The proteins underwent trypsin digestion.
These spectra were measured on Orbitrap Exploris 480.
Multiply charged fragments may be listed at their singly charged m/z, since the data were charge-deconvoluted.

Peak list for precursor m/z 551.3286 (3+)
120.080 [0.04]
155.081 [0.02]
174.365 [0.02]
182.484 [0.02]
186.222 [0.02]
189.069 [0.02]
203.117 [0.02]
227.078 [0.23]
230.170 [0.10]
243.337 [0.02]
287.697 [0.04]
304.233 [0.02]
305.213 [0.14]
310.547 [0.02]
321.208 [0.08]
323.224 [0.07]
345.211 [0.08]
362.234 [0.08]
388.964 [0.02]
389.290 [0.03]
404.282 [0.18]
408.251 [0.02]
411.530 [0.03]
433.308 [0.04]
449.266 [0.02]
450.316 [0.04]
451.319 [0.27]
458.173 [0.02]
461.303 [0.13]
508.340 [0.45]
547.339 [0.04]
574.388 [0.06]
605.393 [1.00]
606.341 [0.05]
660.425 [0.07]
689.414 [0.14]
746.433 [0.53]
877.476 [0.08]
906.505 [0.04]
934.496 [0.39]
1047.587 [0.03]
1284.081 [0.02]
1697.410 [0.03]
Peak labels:
m/z 451.319: y1
m/z 508.340: y2
m/z 605.393: y3
m/z 362.234: b1
m/z 461.303: b2
m/z 574.388: b3
m/z 689.414: b4
m/z 746.433: b5
m/z 877.476: b6
m/z 934.496: b7
m/z 1047.587: b8
m/z 433.308: a2
m/z 906.505: a7
m/z 155.081: int PG
m/z 189.069: int GM
m/z 305.213: tag ion
Call: [TMTpro]-GVLDGMGLPGK[TMTpro] (confident)
Chemical formula: C61[13C]14H128N14[15N]4O20S
Calculated monoisotopic mass: 1650.9624 Da
Precursor error: +0.9 ppm
Matched intensity: 71%
Cleavages seen: 10 of 10
Measured neutral mass: 1650.964 Da